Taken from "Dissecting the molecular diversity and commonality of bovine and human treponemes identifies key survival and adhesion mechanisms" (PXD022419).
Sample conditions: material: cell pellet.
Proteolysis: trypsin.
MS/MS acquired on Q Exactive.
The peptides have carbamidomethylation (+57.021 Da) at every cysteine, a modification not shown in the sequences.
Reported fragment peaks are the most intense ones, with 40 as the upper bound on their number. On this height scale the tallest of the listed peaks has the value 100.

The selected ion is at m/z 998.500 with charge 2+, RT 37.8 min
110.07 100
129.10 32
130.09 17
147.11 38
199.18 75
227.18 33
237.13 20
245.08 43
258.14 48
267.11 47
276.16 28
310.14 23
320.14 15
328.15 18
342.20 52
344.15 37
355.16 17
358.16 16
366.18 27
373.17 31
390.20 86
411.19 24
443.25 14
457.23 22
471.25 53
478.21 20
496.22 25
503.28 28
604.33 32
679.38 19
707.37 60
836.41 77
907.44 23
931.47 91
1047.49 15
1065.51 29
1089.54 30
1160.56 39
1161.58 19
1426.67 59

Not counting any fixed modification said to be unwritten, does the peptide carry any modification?
No modification to report.

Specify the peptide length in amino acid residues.
Its length is 18 residues.

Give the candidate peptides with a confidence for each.
LIDEVHEAGTPTETLNEK [high, 99%]

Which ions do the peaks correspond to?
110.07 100 imm. H
129.10 32 y_1-H2O
130.09 17 y_1-NH3
147.11 38 y_1
199.18 75 a_2
227.18 33 b_2
237.13 20 internal VH
245.08 43 internal DE
258.14 48 y_2-H2O
267.11 47 internal HE
276.16 28 y_2
310.14 23 internal PTE-H2O
320.14 15 none
328.15 18 internal PTE
342.20 52 b_3
344.15 37 internal DEV
355.16 17 none
358.16 16 internal IDE
366.18 27 internal EVH
373.17 31 y_3-NH3
390.20 86 y_3
411.19 24 none
443.25 14 a_4
457.23 22 internal IDEV
471.25 53 b_4
478.21 20 none
496.22 25 none
503.28 28 y_4
604.33 32 y_5
679.38 19 a_6
707.37 60 b_6
836.41 77 b_7
907.44 23 b_8
931.47 91 y_8
1047.49 15 b_10-H2O
1065.51 29 b_10
1089.54 30 y_10
1160.56 39 y_11
1161.58 19 none
1426.67 59 y_13

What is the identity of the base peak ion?
m/z 110.07 = imm. H; the immonium ion of histidine.

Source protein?
Glutaconyl-CoA decarboxylase subunit alpha (FUT82_03405, A0AAE6ITU4, Treponema phagedenis), residues 41 to 58 (shared; other genes: 1).

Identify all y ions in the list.
y1, y2, y3, y4, y5, y8, y10, y11 and y13.

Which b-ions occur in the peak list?
b2, b3, b4, b6, b7, b8 and b10.